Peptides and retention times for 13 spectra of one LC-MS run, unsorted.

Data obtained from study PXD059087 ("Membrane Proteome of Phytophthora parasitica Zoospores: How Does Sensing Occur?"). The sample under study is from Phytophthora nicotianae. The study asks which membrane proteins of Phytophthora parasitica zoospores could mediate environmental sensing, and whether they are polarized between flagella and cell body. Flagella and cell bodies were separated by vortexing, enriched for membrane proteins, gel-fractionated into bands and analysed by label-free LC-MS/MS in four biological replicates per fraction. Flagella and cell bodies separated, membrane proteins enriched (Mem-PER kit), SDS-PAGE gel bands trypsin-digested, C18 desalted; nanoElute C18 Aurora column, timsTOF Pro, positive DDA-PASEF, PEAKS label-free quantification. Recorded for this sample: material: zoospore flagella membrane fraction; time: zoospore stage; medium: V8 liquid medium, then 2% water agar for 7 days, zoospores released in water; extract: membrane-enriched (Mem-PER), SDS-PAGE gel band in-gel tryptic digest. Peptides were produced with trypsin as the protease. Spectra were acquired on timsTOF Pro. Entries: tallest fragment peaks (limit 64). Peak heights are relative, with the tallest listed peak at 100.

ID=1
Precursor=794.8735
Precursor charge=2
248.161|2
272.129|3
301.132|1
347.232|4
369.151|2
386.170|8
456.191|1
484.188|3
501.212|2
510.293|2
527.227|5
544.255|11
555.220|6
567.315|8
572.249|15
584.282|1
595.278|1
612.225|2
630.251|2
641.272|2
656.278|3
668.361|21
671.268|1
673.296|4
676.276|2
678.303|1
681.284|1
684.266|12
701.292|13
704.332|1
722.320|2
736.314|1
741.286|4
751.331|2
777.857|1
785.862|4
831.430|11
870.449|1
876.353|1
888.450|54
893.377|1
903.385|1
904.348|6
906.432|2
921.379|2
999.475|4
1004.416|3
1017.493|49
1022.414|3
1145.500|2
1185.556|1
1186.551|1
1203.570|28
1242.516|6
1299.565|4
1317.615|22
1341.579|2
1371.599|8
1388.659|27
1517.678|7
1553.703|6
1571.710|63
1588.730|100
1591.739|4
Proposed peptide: AEANWEGYTGYVTK, 0.99
Interpreted peaks: y2 (248.161), y3 (347.232), y4 (510.293), y5 (567.315), y6 (668.361), y7 (831.430), y8 (888.450), y9 (1017.493), y10 (1203.570), y11 (1317.615), y12 (1388.659), y13 (1517.678), b3 (272.129), b4 (386.170), b5 (572.249), b6 (701.292), b8 (921.379), b9 (1022.414), b11 (1242.516), b12 (1341.579), y8-H2O (870.449), y9-H2O (999.475), y10-H2O (1185.556), y10-NH3 (1186.551), b5-NH3 (555.220), b6-NH3 (684.266), b7-NH3 (741.286), b8-NH3 (904.348), b9-H2O (1004.416), a5 (544.255), a6 (673.296), a8 (893.377), precursor-H2O++ (785.862), precursor (1588.730), internal-NW (301.132), internal-EANW (501.212)
Recorded at 26.3 min

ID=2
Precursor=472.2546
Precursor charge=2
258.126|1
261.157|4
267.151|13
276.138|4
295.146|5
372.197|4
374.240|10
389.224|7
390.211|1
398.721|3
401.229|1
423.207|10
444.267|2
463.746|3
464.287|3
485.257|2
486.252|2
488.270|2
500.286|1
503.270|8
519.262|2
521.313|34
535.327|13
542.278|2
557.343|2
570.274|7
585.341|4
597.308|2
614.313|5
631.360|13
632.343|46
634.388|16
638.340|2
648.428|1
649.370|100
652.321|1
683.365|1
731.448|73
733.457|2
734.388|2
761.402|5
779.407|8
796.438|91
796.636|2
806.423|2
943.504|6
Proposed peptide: FFQFLNK, 0.99
Interpreted peaks: y2 (261.157), y3 (374.240), y4 (521.313), y5 (649.370), y6 (796.438), y6++ (398.721), b2 (295.146), b3 (423.207), b4 (570.274), b5 (683.365), y5-NH3 (632.343), y6-NH3 (779.407), y6-NH3++ (390.211), a2 (267.151), a4 (542.278), precursor-NH3++ (463.746), precursor (943.504), internal-FQ (276.138)
Recorded at 30.1 min

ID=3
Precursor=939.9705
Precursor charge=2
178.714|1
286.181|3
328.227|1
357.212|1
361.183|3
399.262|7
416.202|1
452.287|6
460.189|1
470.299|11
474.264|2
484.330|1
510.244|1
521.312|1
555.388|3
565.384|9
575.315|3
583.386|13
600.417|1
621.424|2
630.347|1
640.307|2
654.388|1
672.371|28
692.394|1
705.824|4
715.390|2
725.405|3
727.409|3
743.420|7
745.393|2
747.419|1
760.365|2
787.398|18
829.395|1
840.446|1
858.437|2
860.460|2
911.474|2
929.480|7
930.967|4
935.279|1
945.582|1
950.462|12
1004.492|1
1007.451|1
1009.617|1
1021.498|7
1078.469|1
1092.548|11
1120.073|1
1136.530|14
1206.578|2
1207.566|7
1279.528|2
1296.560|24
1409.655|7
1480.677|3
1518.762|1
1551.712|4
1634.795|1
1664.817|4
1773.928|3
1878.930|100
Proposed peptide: LTLAALC[Carbamidomethyl]DAYDPTIDAR, 0.99
Interpreted peaks: y3 (361.183), y4 (474.264), y5 (575.315), y6 (672.371), y7 (787.398), y8 (950.462), y9 (1021.498), y10 (1136.530), y11 (1296.560), y12 (1409.655), y13 (1480.677), y14 (1551.712), y15 (1664.817), b3 (328.227), b4 (399.262), b5 (470.299), b6 (583.386), b7 (743.420), b8 (858.437), b9 (929.480), b10 (1092.548), b11 (1207.566), b14 (1518.762), y11-NH3 (1279.528), b5-H2O (452.287), b7-H2O (725.405), b9-H2O (911.474), a6 (555.388), precursor-H2O++ (930.967), precursor (1878.930), internal-TLAA (357.212), internal-ALC[Carbamidomethyl]D (460.189)
Recorded at 34.5 min

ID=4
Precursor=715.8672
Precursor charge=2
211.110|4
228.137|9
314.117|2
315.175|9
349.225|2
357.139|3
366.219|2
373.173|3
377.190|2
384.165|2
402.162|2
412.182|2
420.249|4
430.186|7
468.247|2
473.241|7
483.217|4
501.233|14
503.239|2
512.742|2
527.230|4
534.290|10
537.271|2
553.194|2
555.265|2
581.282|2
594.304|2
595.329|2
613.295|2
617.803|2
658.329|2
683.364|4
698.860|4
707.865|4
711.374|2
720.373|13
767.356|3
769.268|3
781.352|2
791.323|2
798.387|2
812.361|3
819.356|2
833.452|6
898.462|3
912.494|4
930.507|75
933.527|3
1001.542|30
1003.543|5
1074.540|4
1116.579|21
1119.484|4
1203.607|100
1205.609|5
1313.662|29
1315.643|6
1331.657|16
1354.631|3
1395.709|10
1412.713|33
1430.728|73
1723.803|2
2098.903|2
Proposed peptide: VQSDAPLWNATTK, 0.99
Interpreted peaks: y4 (420.249), y5 (534.290), y6 (720.373), y7 (833.452), y8 (930.507), y9 (1001.542), y10 (1116.579), y11 (1203.607), y12 (1331.657), b2 (228.137), b4 (430.186), b5 (501.233), b7 (711.374), y8-H2O (912.494), y12-H2O (1313.662), b2-NH3 (211.110), b4-H2O (412.182), b5-H2O (483.217), a5 (473.241), precursor (1430.728), internal-QSDA (402.162)
Recorded at 21.5 min

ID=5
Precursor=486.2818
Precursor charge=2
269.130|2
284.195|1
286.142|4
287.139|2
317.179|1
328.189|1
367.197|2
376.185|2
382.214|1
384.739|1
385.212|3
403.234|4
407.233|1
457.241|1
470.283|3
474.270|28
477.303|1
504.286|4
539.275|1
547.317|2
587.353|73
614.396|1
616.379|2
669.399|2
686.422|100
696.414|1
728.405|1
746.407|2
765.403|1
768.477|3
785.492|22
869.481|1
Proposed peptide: DAVVLAVER, 0.99
Interpreted peaks: y3 (403.234), y4 (474.270), y5 (587.353), y6 (686.422), y7 (785.492), b3 (286.142), b4 (385.212), y2-NH3 (287.139), y4-NH3 (457.241), y6-NH3 (669.399), y7-NH3 (768.477), y7-NH3++ (384.739), b4-H2O (367.197)
Recorded at 22.3 min

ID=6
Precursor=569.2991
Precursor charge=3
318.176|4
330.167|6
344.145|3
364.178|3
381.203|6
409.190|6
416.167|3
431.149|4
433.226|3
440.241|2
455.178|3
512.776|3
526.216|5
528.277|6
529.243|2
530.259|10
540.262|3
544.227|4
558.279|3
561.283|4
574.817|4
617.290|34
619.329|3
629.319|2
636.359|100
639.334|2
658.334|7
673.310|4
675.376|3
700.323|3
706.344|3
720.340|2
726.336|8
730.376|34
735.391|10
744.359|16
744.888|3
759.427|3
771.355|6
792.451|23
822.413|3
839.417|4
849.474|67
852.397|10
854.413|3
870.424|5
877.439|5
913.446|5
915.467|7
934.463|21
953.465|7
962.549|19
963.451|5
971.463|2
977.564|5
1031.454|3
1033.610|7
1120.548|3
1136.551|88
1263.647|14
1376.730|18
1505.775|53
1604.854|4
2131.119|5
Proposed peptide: TVELDDALGGVPVQHR, 0.99
Interpreted peaks: y3 (440.241), y5 (636.359), y7 (792.451), y8 (849.474), y9 (962.549), y11++ (574.817), y12 (1263.647), y13 (1376.730), y14 (1505.775), y15 (1604.854), b3 (330.167), b5 (558.279), b6 (673.310), b10 (971.463), y5-NH3 (619.329), y14-NH3++ (744.888), b5-H2O (540.262), b7-H2O (726.336), b8-H2O (839.417), b10-H2O (953.465), internal-LDD (344.145)
Recorded at 26.7 min

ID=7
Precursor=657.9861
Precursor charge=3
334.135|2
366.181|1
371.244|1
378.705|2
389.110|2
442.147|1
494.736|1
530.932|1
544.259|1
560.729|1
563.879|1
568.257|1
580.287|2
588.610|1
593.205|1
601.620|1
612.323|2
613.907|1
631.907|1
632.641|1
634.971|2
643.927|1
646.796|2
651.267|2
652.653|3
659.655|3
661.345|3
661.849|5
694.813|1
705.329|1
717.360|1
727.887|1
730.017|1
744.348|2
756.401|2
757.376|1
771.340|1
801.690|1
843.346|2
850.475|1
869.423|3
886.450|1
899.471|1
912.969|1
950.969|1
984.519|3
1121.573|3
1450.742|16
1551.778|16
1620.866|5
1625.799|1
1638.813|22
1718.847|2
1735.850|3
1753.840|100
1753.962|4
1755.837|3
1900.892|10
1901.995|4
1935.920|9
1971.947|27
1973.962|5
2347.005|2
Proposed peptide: AFDSTEVTHVEGNVDPVR, 0.99
Interpreted peaks: y3 (371.244), y7 (756.401), y7++ (378.705), y9 (984.519), y10 (1121.573), y12++ (661.345), y13 (1450.742), y14 (1551.778), y15 (1638.813), y16 (1753.840), y17 (1900.892), y17++ (950.969), b3 (334.135), b6 (651.267), b10++ (544.259), y13-NH3++ (717.360), y16-H2O (1735.850), precursor (1971.947), internal-HVE (366.181)
Recorded at 24.3 min

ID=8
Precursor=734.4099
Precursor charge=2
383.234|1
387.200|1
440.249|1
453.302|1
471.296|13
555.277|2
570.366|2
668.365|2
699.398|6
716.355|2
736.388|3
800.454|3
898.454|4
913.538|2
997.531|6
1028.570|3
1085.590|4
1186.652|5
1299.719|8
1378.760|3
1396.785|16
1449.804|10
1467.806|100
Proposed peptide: APLTGDLTEVPGIGK, 0.99
Interpreted peaks: y5 (471.296), y6 (570.366), y7 (699.398), y8 (800.454), y9 (913.538), y10 (1028.570), y11 (1085.590), y12 (1186.652), y13 (1299.719), y14 (1396.785), b4 (383.234), b5 (440.249), b6 (555.277), b7 (668.365), b9 (898.454), b10 (997.531), y14-H2O (1378.760), precursor (1467.806)
Recorded at 31.2 min

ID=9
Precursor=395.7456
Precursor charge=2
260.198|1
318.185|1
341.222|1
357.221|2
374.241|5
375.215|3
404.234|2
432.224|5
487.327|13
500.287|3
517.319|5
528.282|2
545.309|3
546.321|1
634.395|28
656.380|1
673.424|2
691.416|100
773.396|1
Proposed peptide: VGFLNLK, 0.99
Interpreted peaks: y2 (260.198), y3 (374.241), y4 (487.327), y5 (634.395), y6 (691.416), internal-GFL (318.185), internal-LNL (341.222), internal-GFLN (432.224)
Recorded at 27.5 min

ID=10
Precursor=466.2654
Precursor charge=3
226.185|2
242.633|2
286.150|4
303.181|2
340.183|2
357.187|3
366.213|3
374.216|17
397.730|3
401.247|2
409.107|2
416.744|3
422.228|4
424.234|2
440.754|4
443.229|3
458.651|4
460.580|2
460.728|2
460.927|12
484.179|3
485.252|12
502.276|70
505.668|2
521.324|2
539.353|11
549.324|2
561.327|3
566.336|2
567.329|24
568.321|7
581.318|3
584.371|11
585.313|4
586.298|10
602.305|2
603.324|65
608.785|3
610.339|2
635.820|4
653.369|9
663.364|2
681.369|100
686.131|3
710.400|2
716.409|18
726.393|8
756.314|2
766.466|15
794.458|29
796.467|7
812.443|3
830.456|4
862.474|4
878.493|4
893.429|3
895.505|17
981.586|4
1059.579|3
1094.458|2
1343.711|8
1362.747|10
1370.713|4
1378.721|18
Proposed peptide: ERLPANLTQAQR, 0.99
Interpreted peaks: y2 (303.181), y3 (374.216), y4 (502.276), y5 (603.324), y6 (716.409), y7 (830.456), b2 (286.150), b5 (567.329), b6 (681.369), b7 (794.458), b7++ (397.730), b8 (895.505), y3-NH3 (357.187), y4-NH3 (485.252), y5-H2O (585.313), y5-NH3 (586.298), y7-H2O (812.443), b5-H2O (549.324), b6-H2O (663.364), a7 (766.466)
Recorded at 12.3 min

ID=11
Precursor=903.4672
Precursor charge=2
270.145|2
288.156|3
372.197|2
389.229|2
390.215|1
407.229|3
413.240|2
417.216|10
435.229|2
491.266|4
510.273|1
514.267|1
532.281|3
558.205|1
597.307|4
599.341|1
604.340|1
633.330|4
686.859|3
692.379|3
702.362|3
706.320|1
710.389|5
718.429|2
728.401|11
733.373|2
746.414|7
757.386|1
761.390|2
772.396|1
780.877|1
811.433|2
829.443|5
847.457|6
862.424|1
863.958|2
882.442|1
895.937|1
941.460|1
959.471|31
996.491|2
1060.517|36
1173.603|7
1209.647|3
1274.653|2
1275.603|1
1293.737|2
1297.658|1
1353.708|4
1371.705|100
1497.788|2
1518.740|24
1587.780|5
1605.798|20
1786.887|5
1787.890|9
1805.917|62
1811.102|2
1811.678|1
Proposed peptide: SISFPTITPEELDASAK, 0.99
Interpreted peaks: y6 (604.340), y7 (733.373), y8 (862.424), y9 (959.471), y10 (1060.517), y11 (1173.603), y12 (1274.653), y13 (1371.705), y14 (1518.740), y15 (1605.798), b3 (288.156), b4 (435.229), b5 (532.281), b6 (633.330), b7 (746.414), b8 (847.457), y9-H2O (941.460), y13-H2O (1353.708), y15-H2O (1587.780), b3-H2O (270.145), b4-H2O (417.216), b5-H2O (514.267), b7-H2O (728.401), b8-H2O (829.443), b12-H2O (1297.658), a4 (407.229), precursor (1805.917), internal-PTIT (413.240)
Recorded at 34.1 min

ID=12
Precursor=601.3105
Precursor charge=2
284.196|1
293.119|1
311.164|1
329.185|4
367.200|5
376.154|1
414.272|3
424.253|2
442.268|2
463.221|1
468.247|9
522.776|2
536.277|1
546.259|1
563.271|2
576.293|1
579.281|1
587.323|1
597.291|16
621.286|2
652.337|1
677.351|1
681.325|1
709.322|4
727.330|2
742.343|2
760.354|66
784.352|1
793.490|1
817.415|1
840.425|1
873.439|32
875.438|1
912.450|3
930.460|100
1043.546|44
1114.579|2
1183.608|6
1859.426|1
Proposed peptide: SALGLYETYGK, 0.99
Interpreted peaks: y3 (367.200), y4 (468.247), y5 (597.291), y6 (760.354), y7 (873.439), y8 (930.460), y9 (1043.546), y10 (1114.579), b4 (329.185), b5 (442.268), y5-H2O (579.281), y6-H2O (742.343), y8-H2O (912.450), b5-H2O (424.253), b6-H2O (587.323), b8-H2O (817.415), a5 (414.272), internal-LGL (284.196), internal-GLYE (463.221)
Recorded at 23.9 min

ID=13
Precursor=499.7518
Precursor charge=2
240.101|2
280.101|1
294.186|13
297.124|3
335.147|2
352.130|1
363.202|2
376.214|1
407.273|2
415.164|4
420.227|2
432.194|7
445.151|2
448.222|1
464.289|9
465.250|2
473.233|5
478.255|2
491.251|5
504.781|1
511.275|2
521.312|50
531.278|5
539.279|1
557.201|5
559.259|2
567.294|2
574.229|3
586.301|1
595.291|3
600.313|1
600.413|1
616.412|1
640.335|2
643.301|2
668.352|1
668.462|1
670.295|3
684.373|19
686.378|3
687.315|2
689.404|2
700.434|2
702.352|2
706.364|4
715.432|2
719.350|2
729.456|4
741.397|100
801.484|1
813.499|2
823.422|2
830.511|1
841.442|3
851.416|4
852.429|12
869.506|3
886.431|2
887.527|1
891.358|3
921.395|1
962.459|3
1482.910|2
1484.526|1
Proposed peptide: EQGYGGLFK, 0.99
Interpreted peaks: y2 (294.186), y3 (407.273), y4 (464.289), y5 (521.312), y6 (684.373), y7 (741.397), y8-NH3 (852.429), b2-H2O (240.101), b3-H2O (297.124), b6-H2O (574.229), b7-H2O (687.315)
Recorded at 20.9 min